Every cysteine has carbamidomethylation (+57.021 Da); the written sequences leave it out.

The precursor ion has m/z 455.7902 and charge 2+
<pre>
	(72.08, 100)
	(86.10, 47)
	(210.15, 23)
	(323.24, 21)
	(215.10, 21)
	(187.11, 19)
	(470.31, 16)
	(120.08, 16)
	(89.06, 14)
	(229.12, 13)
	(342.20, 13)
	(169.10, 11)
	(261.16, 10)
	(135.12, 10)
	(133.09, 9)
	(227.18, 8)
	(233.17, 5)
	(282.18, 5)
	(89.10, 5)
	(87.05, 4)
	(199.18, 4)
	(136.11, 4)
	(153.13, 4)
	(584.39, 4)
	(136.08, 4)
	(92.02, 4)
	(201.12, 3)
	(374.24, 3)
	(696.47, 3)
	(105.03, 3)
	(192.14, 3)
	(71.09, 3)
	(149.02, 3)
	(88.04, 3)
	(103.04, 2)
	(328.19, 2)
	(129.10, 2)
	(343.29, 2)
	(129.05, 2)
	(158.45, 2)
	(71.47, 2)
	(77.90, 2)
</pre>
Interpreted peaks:
153.13,y1
210.15,y2
323.24,y3
470.31,y4
696.47,y6
215.10,b2
328.19,b3
135.12,y1-H2O
136.11,y1-NH3
192.14,y2-H2O
187.11,a2
199.18,int. LL-CO
201.12,int. DL-CO
227.18,int. LL
229.12,int. DL
233.17,int. LF-CO
261.16,int. LF
342.20,int. DLL
374.24,int. LLF
72.08,imm V
86.10,imm L/I
88.04,imm D
120.08,imm F
Peptide: VDLLFLGK[Label:13C(6)]
Probability: 99%
Alternative assignments: nothing close
Mods: a heavy SILAC label on K8
Calculated mass: 909.5631 Da
Error: +3.0 ppm
Precursor neutral mass: 909.566 Da
Order not fixed by the main ion series: V1-D2

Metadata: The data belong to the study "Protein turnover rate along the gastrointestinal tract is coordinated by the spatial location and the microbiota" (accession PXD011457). The origin of the sample is Mus musculus. The peptides result from digestion with trypsin. Peptides were fragmented with HCD.